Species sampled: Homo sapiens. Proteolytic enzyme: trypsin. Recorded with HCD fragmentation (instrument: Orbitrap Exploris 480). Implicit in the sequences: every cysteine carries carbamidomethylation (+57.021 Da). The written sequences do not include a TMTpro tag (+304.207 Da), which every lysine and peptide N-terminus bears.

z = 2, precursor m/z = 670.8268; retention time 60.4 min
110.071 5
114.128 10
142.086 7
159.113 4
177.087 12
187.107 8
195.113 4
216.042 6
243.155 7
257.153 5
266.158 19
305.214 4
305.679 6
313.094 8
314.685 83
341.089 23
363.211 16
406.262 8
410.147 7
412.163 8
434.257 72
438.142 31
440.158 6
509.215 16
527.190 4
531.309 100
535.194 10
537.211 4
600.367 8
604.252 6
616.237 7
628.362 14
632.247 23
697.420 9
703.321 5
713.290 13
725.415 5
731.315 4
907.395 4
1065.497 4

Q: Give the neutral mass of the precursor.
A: 1339.639 Da = 2 × (m/z − 1.00728).

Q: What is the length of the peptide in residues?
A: It contains 9 residues.

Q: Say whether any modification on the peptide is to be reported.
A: Yes, record phosphorylation on Y6.

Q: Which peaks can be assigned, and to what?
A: 177.087: y2; 616.237: y5; 713.290: y6; 907.395: y8; 434.257: b1; 531.309: b2; 628.362: b3; 725.415: b4; 1065.497: b6; 406.262: a1; 600.367: a3; 697.420: a4; 159.113: int(VS-28); 187.107: int(VS); 195.113: int(PP); 313.094: int(PY(ph)-28); 341.089: int(PY(ph)); 438.142: int(PPY(ph)); 440.158: int(PY(ph)V); 527.190: int(PY(ph)VS); 535.194: int(PPPY(ph)); 537.211: int(PPY(ph)V); 632.247: int(PPPPY(ph)); 731.315: int(PPPPY(ph)V); 216.042: imm Y(ph); 305.214: tag ion

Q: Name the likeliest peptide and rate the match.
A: EPPPPY(ph)VSA (confident)

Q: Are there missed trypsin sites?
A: It has none.

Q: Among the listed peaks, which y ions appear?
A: y2, y5, y6 and y8.

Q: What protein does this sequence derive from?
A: Lysosomal-associated transmembrane protein 4B (LAPTM4B, Q86VI4), residues 309 to 317.